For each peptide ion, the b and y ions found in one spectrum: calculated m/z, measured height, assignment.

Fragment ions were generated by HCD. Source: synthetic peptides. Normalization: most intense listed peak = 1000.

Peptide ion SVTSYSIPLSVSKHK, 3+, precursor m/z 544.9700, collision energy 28
147.113 ; intensité 52 "y1"
187.108 ; intensité 414 "b2"
284.172 ; intensité 49 "y2"
288.155 ; intensité 73 "b3"
343.203 ; intensité 11 "y6 2+"
375.187 ; intensité 5 "b4"
412.267 ; intensité 11 "y3"
448.272 ; intensité 266 "y8 2+"
499.299 ; intensité 47 "y4"
504.814 ; intensité 55 "y9 2+"
548.330 ; intensité 120 "y10 2+"
598.367 ; intensité 29 "y5"
625.283 ; intensité 5 "b6"
629.861 ; intensité 269 "y11 2+"
673.377 ; intensité 245 "y12 2+"
685.399 ; intensité 96 "y6"
723.901 ; intensité 1000 "y13 2+"
738.367 ; intensité 3 "b7"
743.899 ; intensité 9 "b14 2+"
773.435 ; intensité 3 "y14 2+"
798.483 ; intensité 31 "y7"
895.536 ; intensité 621 "y8"
1008.620 ; intensité 26 "y9"
1095.652 ; intensité 44 "y10"
1258.715 ; intensité 10 "y11"

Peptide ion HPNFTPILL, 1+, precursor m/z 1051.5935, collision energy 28
235.119 ; intensité 655 "b2"
455.323 ; intensité 1000 "y4"
496.230 ; intensité 186 "b4"
556.370 ; intensité 273 "y5"
597.278 ; intensité 834 "b5"
817.482 ; intensité 201 "y7"
914.535 ; intensité 521 "y8"
920.499 ; intensité 824 "b8"

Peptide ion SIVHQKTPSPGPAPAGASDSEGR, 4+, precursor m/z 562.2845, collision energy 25
201.123 ; intensité 14 "b2"
224.611 ; intensité 18 "y4 2+"
232.140 ; intensité 67 "y2"
282.125 ; intensité 14 "y5 2+"
325.641 ; intensité 141 "y6 2+"
361.183 ; intensité 74 "y3"
389.670 ; intensité 32 "y8 2+"
410.559 ; intensité 16 "b12 3+"
434.238 ; intensité 90 "b13 3+"
437.251 ; intensité 19 "b4"
448.215 ; intensité 316 "y4"
466.589 ; intensité 85 "b14 3+"
473.715 ; intensité 196 "y10 2+"
490.268 ; intensité 71 "b15 3+"
509.276 ; intensité 65 "b16 3+"
561.965 ; intensité 129 "b18 3+"
563.242 ; intensité 680 "y5"
565.309 ; intensité 18 "b5"
566.809 ; intensité 131 "b11 2+"
629.318 ; intensité 15 "b20 3+"
634.797 ; intensité 12 "y14 2+"
650.274 ; intensité 490 "y6"
650.854 ; intensité 1000 "b13 2+"
721.311 ; intensité 63 "y7"
734.899 ; intensité 252 "b15 2+"
763.410 ; intensité 740 "b16 2+"
778.333 ; intensité 181 "y8"
798.928 ; intensité 339 "b17 2+"
842.444 ; intensité 26 "b18 2+"
849.370 ; intensité 81 "y9"
946.422 ; intensité 34 "y10"
978.537 ; intensité 21 "b9"

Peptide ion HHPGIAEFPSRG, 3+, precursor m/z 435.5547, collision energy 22
208.616 ; intensité 216 "y4 2+"
215.103 ; intensité 16 "b4 2+"
271.645 ; intensité 121 "b5 2+"
275.125 ; intensité 195 "b2"
282.150 ; intensité 169 "y5 2+"
307.164 ; intensité 212 "b6 2+"
319.172 ; intensité 39 "y3"
346.672 ; intensité 16 "y6 2+"
371.685 ; intensité 420 "b7 2+"
382.190 ; intensité 15 "y7 2+"
416.225 ; intensité 1000 "y4"
429.199 ; intensité 138 "b4"
445.219 ; intensité 184 "b8 2+"
515.769 ; intensité 70 "y10 2+"
537.262 ; intensité 10 "b10 2+"
542.283 ; intensité 211 "b5"
563.294 ; intensité 420 "y5"
613.320 ; intensité 105 "b6"
615.312 ; intensité 14 "b11 2+"
692.336 ; intensité 261 "y6"
742.363 ; intensité 393 "b7"
763.373 ; intensité 136 "y7"
889.432 ; intensité 51 "b8"